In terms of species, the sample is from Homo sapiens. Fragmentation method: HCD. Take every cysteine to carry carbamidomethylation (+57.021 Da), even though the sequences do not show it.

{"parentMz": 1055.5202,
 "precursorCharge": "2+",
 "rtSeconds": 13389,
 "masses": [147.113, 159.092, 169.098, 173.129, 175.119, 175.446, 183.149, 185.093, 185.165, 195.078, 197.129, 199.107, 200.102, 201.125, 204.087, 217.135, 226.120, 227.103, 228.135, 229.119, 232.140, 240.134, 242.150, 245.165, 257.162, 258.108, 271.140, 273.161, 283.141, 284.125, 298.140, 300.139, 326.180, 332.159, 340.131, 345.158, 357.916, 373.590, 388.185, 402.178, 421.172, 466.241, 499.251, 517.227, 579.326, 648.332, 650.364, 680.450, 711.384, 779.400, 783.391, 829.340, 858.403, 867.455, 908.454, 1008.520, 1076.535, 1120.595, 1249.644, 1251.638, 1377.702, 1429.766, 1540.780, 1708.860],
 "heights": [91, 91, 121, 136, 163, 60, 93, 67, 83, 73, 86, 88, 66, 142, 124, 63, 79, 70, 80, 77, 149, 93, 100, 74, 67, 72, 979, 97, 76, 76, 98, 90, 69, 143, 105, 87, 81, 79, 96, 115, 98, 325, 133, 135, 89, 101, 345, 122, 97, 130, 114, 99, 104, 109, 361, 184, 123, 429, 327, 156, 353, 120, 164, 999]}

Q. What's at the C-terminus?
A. R, that is, arginine.

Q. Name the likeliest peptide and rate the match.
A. AAQMPAYQELVEEAIAYGR
Confidence: 99%
Not ruled out: none close

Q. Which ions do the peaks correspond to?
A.
175.119,y1 +R
232.140,y2 +G
466.241,y4 +AY
579.326,y5 +I
650.364,y6 +A
779.400,y7 +E
908.454,y8 +E
1120.595,y10 +LV
1249.644,y11 +E
1377.702,y12 +Q
1540.780,y13 +Y
1708.860,y15 +PA
271.140,b3 +AAQ
402.178,b4 +M
169.098,int PA
200.102,int AQ
201.125,int VE-CO
229.119,int VE
258.108,int QE
300.139,int MPA
332.159,int PAY
421.172,int YQE

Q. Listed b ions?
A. b3 and b4.

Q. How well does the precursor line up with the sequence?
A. Theoretical m/z = 1055.5173, thus error = +2.7 ppm.

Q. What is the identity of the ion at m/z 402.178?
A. Assignment for m/z 402.178: b4, i.e. the first 4 residues (AAQM), charge 1+.